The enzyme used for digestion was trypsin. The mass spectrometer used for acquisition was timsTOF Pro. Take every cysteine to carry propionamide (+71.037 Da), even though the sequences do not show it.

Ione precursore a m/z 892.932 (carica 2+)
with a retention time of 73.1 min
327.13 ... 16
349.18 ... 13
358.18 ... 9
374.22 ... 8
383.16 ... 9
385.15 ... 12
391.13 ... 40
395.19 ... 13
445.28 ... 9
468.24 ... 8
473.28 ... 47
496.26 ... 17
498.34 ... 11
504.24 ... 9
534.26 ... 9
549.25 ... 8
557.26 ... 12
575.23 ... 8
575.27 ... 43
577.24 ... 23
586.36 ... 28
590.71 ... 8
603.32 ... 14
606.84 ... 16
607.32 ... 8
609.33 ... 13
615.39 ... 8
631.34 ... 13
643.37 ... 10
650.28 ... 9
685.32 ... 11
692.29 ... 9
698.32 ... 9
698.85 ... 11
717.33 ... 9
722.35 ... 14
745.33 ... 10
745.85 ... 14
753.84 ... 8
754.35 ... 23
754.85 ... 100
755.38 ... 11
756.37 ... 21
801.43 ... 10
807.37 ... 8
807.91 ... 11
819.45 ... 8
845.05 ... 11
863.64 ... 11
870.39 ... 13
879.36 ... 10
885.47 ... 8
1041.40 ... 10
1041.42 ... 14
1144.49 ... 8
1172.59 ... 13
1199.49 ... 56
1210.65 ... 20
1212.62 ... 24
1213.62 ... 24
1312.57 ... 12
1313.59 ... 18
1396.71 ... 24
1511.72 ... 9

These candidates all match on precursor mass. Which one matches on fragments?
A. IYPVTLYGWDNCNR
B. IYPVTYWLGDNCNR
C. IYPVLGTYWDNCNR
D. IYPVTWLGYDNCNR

Final answer: C, IYPVLGTYWDNCNR. Matched b and y ions: 5 for A, 5 for B, 9 for C and 5 for D.

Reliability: 99%
Fragment assignments: b4 473.28; y4 577.24; b5 586.36; a6 615.39; b6 643.37; y5 692.29; y12-H2O²⁺ 745.85; y12²⁺ 754.85; y7 1041.42; y9 1199.49; y10 1312.57